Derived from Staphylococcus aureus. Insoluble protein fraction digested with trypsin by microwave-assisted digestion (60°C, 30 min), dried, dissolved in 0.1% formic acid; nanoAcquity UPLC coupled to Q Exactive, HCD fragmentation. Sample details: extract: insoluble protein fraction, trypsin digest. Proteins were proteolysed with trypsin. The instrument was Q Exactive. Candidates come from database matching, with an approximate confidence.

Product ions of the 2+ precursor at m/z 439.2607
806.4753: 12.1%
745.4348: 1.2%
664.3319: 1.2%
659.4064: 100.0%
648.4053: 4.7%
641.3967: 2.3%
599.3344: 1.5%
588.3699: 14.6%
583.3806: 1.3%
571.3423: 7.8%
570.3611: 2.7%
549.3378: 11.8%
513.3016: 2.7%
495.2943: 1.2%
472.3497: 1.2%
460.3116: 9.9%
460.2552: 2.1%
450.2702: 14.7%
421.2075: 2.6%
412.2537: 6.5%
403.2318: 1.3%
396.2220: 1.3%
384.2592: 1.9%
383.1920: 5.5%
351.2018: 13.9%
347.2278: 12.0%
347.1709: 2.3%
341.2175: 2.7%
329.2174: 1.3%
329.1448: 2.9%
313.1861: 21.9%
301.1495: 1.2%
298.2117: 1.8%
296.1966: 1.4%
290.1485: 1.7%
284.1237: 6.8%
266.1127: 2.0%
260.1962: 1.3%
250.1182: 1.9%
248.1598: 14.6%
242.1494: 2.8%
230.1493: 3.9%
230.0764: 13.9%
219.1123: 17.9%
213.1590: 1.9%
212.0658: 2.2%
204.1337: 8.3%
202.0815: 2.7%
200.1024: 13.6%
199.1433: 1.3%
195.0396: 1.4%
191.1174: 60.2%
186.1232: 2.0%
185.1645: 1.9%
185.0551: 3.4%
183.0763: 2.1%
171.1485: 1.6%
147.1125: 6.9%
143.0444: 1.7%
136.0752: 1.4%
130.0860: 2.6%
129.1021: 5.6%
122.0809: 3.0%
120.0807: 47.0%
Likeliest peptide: AFAQLVTK
Match probability: 99%
Mods: none | Calculated monoisotopic mass: 876.5069 Da | Bonds covered: 7 of 7 | Organism: Staphylococcus aureus | Order not fixed by the main ion series: none
Annotation:
m/z 659.4064: y_6
m/z 191.1174: a_2
m/z 120.0807: imm(F)
m/z 313.1861: int(AQL)
m/z 219.1123: b_2
m/z 588.3699: y_5
m/z 248.1598: y_2
m/z 200.1024: int(AQ)
m/z 806.4753: y_7
m/z 347.2278: y_3
m/z 460.3116: y_4
m/z 571.3423: y_5-NH3
m/z 147.1125: y_1
m/z 412.2537: int(AQLV)
m/z 129.1021: y_1-H2O
m/z 230.1493: y_2-H2O
m/z 242.1494: int(QL)
m/z 341.2175: int(QLV)
m/z 570.3611: y_5-H2O
m/z 130.0860: y_1-NH3
m/z 641.3967: y_6-H2O
m/z 347.1709: int(FAQ)
m/z 460.2552: int(FAQL)
m/z 213.1590: int(LV)
m/z 185.1645: int(LV-CO)
m/z 290.1485: b_3
m/z 329.2174: y_3-H2O